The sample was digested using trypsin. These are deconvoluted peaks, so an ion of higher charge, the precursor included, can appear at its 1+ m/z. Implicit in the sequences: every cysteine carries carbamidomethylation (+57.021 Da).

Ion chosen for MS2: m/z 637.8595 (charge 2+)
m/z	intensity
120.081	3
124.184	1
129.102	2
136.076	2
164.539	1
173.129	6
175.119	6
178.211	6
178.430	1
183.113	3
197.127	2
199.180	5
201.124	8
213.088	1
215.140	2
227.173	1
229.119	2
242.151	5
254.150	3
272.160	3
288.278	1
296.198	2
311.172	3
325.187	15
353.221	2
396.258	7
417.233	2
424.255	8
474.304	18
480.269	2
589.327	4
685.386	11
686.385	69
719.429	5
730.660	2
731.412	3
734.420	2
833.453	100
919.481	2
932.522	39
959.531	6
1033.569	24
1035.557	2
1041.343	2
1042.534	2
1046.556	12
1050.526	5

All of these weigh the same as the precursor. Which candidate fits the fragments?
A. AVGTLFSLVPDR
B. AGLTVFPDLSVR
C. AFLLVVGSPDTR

Option B: AGLTVFPDLSVR. Totals of matched b and y ions: 5 for A, 8 for B and 1 for C.

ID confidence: almost certain
Peaks accounted for: 120.081 -> imm F, 173.129 -> TV-CO internal, 175.119 -> y1, 183.113 -> TV-H2O internal, 197.127 -> LT-H2O internal, 201.124 -> TV internal, 213.088 -> PD internal, 215.140 -> LT internal, 229.119 -> DL internal, 242.151 -> b3, 254.150 -> GLT-H2O internal, 272.160 -> GLT internal, 325.187 -> b4-H2O, 417.233 -> y7++, 424.255 -> b5-H2O, 474.304 -> y4, 686.385 -> b7, 833.453 -> y7, 932.522 -> y8, 1033.569 -> y9